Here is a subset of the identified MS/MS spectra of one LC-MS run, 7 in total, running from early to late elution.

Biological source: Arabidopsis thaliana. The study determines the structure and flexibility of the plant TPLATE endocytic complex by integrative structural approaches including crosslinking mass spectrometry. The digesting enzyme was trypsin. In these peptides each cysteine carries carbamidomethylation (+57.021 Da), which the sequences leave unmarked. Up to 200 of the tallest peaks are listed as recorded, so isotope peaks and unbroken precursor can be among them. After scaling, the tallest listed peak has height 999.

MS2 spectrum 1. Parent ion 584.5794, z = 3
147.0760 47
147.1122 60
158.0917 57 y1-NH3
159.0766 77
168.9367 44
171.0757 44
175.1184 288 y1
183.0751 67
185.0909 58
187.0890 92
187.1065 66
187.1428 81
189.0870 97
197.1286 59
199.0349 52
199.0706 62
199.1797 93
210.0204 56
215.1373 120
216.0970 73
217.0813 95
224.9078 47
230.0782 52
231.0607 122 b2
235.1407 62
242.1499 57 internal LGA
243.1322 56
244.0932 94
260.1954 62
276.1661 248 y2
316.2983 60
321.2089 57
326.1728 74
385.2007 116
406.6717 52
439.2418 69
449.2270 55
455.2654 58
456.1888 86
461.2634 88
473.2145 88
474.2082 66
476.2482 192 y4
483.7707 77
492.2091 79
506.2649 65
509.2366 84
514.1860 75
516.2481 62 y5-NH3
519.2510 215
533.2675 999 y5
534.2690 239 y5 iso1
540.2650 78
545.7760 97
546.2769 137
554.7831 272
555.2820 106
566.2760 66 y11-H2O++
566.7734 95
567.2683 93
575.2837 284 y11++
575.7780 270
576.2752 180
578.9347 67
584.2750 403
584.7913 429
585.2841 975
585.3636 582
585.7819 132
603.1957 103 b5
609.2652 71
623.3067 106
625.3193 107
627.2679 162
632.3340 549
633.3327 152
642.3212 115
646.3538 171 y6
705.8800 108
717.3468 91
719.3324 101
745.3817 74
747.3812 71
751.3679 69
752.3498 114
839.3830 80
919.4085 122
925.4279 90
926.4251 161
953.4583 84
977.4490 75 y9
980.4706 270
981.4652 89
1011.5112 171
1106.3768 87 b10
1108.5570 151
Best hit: DDENETADDTLGAETR (confidence 99%)
Precursor error: +2.0 ppm
Bonds covered: 8 of 15
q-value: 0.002

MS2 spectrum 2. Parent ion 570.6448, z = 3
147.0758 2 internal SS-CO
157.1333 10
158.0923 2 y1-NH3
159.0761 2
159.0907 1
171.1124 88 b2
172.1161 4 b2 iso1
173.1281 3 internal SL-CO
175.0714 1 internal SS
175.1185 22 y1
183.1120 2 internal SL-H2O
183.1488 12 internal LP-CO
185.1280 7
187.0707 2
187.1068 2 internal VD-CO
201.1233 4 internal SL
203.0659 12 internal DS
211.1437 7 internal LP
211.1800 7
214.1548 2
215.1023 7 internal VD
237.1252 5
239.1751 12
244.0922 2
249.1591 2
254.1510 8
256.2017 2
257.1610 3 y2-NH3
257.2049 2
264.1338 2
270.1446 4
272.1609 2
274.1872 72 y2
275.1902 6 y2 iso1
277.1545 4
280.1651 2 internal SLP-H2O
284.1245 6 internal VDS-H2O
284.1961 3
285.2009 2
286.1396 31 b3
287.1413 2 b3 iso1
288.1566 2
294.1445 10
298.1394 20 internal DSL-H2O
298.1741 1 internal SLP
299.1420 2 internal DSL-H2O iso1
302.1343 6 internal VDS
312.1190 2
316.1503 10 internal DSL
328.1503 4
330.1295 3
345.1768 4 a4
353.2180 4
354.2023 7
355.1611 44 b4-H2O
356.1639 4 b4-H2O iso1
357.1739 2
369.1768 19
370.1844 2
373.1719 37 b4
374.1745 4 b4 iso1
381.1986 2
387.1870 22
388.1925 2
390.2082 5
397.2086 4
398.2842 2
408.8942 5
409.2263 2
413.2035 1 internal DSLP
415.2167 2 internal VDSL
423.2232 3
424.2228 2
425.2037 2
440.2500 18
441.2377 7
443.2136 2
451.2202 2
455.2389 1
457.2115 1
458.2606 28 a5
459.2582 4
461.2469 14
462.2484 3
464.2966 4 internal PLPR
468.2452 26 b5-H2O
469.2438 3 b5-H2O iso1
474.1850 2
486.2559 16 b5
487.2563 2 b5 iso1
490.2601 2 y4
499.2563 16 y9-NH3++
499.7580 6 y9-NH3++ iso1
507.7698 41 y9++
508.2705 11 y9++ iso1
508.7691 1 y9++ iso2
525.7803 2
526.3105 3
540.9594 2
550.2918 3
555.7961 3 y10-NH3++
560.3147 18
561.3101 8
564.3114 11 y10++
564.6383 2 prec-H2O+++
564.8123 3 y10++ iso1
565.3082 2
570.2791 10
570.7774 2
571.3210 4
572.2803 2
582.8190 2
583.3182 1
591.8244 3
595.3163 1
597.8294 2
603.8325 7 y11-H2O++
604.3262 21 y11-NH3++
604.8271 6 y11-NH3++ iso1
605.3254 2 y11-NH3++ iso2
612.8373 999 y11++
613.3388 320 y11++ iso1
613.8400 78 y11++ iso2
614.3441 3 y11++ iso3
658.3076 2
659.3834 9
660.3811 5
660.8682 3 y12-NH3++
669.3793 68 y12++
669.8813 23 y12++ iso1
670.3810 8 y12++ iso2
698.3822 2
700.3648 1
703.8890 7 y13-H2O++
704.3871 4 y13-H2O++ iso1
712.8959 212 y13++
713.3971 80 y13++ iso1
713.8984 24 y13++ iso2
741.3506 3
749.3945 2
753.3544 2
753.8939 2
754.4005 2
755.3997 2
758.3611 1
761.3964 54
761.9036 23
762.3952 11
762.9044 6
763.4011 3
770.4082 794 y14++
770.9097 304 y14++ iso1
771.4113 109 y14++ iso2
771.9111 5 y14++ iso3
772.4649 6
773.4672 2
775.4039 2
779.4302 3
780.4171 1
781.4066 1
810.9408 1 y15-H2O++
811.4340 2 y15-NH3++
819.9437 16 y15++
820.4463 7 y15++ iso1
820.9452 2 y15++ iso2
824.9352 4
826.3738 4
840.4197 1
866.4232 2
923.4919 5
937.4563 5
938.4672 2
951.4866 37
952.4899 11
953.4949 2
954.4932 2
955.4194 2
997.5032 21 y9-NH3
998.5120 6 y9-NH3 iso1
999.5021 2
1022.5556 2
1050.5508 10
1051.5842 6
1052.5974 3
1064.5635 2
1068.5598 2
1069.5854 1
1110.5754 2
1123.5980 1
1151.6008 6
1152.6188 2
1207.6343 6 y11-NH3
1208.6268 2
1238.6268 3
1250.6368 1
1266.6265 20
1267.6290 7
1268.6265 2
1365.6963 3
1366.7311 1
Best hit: AVDSLPLPRPSSSEVR (confidence 99%)
Precursor error: +1.0 ppm
Bonds covered: 10 of 15
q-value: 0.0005

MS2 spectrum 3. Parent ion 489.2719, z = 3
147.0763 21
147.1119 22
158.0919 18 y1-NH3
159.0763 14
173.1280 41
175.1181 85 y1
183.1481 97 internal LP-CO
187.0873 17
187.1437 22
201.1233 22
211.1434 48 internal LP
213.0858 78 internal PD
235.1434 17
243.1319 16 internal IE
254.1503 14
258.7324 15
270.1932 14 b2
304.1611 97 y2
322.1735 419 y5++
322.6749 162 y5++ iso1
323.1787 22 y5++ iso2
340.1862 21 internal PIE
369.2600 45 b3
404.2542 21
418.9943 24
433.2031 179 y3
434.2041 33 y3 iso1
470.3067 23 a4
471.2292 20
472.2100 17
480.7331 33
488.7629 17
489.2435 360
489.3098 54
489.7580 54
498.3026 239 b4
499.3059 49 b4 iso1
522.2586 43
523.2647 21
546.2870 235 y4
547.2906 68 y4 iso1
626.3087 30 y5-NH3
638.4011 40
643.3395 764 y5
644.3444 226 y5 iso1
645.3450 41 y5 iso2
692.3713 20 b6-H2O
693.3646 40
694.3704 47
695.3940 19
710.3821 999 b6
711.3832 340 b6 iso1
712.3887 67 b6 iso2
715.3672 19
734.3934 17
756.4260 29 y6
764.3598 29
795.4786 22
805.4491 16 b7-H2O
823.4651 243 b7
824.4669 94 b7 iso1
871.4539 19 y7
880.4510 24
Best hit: RLVEPDLPIEER (confidence 99%)
Precursor error: +0.2 ppm
Bonds covered: 10 of 11
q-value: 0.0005

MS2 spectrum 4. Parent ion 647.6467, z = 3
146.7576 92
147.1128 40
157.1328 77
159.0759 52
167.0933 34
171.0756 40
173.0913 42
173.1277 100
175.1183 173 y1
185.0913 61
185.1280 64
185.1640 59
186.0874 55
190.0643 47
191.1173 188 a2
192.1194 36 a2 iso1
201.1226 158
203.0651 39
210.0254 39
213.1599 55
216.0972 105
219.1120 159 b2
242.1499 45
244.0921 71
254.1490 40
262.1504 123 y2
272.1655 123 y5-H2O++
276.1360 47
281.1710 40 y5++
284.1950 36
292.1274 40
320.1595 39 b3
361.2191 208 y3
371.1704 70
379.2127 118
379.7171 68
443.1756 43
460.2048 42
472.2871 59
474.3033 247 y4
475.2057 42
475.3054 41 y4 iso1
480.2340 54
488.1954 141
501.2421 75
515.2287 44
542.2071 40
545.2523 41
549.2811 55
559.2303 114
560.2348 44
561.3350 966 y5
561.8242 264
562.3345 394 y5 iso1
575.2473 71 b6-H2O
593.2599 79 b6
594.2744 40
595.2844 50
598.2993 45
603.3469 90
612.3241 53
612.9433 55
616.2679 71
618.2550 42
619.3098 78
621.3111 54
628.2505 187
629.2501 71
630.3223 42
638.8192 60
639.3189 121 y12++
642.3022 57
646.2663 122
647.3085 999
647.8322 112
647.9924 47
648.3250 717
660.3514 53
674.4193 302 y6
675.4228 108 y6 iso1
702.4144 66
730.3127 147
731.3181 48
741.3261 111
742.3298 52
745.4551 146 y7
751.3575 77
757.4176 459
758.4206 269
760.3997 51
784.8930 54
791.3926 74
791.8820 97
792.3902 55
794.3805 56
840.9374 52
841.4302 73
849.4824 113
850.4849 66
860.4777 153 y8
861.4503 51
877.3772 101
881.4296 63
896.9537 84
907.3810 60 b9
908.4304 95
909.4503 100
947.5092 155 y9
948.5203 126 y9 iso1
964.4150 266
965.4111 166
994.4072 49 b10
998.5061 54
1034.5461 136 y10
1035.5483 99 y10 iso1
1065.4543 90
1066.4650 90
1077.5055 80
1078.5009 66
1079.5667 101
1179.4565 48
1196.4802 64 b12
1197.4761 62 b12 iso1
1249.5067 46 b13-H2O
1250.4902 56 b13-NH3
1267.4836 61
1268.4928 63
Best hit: AFTSGEANESSDAISLVSR (confidence 99%)
Precursor error: +3.1 ppm
Bonds covered: 14 of 18
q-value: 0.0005

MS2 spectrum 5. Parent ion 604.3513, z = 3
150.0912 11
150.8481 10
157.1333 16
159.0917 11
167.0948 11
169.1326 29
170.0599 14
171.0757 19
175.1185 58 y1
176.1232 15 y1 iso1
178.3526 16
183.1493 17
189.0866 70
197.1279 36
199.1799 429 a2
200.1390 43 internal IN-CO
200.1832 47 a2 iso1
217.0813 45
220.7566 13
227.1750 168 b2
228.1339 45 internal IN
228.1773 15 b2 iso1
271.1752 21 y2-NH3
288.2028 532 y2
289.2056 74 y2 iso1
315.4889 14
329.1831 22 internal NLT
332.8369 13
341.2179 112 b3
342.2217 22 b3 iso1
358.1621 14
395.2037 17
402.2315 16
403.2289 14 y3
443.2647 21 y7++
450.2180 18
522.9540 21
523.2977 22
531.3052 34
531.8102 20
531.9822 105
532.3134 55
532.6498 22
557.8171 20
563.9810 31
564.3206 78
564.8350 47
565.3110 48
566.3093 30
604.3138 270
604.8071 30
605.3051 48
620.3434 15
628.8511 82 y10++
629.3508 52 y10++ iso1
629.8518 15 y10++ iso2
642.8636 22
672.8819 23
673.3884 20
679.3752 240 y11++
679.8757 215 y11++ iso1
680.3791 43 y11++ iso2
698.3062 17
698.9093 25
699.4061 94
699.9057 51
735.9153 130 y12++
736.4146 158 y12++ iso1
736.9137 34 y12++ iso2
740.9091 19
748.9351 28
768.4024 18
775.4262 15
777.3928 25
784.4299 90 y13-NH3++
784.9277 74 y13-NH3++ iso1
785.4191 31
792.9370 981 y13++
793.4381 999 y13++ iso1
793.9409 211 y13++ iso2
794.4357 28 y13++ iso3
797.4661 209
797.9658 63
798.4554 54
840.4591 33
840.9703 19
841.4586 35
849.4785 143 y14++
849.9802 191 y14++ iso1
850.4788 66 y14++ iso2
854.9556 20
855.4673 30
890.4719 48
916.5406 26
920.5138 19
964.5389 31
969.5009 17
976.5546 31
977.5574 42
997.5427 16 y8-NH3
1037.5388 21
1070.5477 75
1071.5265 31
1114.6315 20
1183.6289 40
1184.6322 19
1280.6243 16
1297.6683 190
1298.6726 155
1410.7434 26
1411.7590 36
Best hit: IINLTELELNRVDIR (confidence 99%)
Precursor error: +0.5 ppm
Bonds covered: 9 of 14
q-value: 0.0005
Probably mixed in: SEPVIGLHGGALLGIGYR (3+, m/z 603.67): b2 at 217.08; y3 at 395.20; y5 at 565.31; b9 at 890.47; y10 at 976.55

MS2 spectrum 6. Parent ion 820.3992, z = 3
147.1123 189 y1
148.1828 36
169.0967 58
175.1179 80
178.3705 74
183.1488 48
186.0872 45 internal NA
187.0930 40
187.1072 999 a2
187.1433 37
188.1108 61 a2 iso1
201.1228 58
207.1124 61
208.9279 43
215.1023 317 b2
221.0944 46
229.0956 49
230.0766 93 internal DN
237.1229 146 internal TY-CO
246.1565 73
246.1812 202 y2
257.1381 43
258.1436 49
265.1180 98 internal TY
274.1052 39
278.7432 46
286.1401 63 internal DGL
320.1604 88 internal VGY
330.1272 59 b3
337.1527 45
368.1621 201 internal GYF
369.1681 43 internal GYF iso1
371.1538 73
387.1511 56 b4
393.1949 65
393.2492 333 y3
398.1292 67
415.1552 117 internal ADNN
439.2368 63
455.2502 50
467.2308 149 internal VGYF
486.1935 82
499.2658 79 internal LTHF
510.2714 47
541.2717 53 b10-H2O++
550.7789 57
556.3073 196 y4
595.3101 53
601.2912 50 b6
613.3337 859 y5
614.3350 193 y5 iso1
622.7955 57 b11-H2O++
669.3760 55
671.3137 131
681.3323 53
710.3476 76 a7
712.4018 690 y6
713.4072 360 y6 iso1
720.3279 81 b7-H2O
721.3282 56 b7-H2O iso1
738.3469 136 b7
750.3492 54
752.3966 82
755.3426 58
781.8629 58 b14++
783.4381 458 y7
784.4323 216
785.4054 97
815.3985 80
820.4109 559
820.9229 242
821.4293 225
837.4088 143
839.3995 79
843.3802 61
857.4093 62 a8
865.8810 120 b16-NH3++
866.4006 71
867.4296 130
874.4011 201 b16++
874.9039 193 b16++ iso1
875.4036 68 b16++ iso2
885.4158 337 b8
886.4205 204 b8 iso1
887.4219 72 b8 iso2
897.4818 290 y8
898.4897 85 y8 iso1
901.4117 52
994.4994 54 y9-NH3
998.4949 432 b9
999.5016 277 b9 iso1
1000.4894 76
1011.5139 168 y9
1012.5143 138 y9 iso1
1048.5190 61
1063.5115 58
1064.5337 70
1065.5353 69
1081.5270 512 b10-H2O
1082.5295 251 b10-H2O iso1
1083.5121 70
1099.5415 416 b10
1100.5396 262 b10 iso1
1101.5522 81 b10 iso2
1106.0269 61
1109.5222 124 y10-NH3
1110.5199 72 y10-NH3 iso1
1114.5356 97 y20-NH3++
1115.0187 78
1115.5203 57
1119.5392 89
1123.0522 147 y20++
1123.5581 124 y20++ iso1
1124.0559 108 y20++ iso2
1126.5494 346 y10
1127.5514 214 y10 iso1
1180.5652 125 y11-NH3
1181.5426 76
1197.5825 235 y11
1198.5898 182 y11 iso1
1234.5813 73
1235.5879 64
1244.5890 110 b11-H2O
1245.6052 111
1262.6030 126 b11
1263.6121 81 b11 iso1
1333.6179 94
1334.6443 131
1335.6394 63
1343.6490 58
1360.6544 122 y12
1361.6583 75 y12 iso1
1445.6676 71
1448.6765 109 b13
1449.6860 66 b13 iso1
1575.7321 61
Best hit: DVDGLTHFLTYADNNAVGYFVK (confidence 99%)
Precursor error: -1.9 ppm
Bonds covered: 19 of 21
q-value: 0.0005

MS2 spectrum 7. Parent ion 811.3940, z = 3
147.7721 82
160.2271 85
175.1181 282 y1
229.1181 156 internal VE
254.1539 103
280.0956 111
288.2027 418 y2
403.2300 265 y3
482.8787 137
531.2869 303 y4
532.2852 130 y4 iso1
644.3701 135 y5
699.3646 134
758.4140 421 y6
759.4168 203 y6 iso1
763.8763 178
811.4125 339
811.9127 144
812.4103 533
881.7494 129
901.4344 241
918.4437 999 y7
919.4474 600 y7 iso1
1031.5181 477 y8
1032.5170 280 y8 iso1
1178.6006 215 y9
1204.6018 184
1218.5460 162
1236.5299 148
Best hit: ATTYCQLVESTFLCNLQDLR (confidence 90%)
Precursor error: +3.7 ppm
Bonds covered: 9 of 19
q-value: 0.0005